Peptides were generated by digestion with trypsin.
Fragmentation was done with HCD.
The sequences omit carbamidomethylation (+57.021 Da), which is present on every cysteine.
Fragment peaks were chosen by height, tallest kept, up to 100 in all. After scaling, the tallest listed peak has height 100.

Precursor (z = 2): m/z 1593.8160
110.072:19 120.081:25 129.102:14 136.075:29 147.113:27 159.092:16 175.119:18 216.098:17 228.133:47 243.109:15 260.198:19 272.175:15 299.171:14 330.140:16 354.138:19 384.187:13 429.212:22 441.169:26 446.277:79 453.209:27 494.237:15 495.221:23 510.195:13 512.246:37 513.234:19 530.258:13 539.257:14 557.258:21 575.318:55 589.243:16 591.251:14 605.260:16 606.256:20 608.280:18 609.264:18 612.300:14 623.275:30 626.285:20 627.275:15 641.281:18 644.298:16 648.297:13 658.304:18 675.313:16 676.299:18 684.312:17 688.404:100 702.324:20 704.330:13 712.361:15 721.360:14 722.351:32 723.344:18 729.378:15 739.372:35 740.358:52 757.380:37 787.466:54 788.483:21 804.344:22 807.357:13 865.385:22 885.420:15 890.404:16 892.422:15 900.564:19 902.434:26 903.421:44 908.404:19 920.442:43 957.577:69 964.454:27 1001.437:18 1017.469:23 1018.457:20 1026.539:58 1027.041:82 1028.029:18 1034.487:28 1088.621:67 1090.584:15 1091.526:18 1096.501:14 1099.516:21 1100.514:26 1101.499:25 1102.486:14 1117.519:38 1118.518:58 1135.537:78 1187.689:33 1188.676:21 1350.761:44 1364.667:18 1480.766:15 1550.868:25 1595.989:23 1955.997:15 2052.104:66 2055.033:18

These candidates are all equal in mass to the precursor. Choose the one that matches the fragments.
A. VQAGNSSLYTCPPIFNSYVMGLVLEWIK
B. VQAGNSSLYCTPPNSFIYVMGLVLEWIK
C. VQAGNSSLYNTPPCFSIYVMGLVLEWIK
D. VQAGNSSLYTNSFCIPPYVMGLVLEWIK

Option C.

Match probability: 99%
Labelled peaks: y1 147.113; y2 260.198; y3 446.277; y4 575.318; y5 688.404; y6 787.466; y7 900.564; y8 957.577; y9 1088.621; y10 1187.689; y11 1350.761; y13 1550.868; y17 2052.104; y17^2 1026.539; b2 228.133; b3 299.171; b6 557.258; b7 644.298; b8 757.380; b9 920.442; b10 1034.487; b11 1135.537; y1-H2O 129.102; b5-NH3 453.209; b6-H2O 539.257; b7-H2O 626.285; b7-NH3 627.275; b8-H2O 739.372; b8-NH3 740.358; b9-H2O 902.434; b9-NH3 903.421; b10-NH3 1017.469; b11-H2O 1117.519; b11-NH3 1118.518; internal NT 216.098; internal AGN 243.109; internal AGNS 330.140; internal LEW 429.212; internal PPCFS 589.243; internal PPCFSI 702.324; imm F 120.081; imm Y 136.075; imm W 159.092; y17^2 iso1 1027.041